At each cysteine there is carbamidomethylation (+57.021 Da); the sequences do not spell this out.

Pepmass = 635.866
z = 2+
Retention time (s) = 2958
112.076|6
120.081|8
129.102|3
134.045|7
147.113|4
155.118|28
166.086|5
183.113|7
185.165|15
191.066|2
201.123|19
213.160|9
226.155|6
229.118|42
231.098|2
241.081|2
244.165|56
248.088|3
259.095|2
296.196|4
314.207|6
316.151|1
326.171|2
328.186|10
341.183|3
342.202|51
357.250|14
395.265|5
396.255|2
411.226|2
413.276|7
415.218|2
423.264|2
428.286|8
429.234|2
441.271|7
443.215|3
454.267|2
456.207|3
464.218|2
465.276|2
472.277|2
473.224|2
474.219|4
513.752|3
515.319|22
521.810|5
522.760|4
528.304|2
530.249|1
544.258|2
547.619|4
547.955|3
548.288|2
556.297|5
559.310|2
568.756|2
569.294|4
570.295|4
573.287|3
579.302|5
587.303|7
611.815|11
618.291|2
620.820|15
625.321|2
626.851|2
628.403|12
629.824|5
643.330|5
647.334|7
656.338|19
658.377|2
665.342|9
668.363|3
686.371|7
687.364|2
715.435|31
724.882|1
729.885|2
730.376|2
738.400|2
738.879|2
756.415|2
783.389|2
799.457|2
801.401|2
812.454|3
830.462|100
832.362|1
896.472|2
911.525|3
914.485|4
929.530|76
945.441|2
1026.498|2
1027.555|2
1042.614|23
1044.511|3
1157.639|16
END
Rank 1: LDIVDSLSALPK
Match confidence: 0.99
Calculated monoisotopic mass: 1269.7180 Da; Share of listed intensity explained: 69%; Precursor neutral mass: 1269.717 Da; Order taken from the database: none
Peak labels: 830.462 [y8] | 929.530 [y9] | 244.165 [y2] | 342.202 [b3] | 229.118 [b2] | 715.435 [y7] | 1042.614 [y10] | 515.319 [y5] | 201.123 [a2] | 1157.639 [y11] | 185.165 [internal IV-CO] | 357.250 [y3] | 628.403 [y6] | 328.186 [internal DIV] | 213.160 [internal IV] | 428.286 [y4] | 441.271 [b4] | 413.276 [a4] | 314.207 [a3] | 226.155 [y2-H2O] | 556.297 [b5] | 521.810 [y10^2+] | 643.330 [b6] | 147.113 [y1] | 914.485 [b9] | 443.215 [internal DIVD] | 812.454 [y8-H2O] | 129.102 [y1-H2O] | 911.525 [y9-H2O] | 625.321 [b6-H2O] | 528.304 [a5] | 896.472 [b9-H2O] | 415.218 [internal IVDS] | 738.400 [b7-H2O] | 756.415 [b7] | 423.264 [b4-H2O] | 316.151 [internal DSL]

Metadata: Experimental condition: run type: standard. Fragmented using HCD. Sample: chemically synthesised peptides.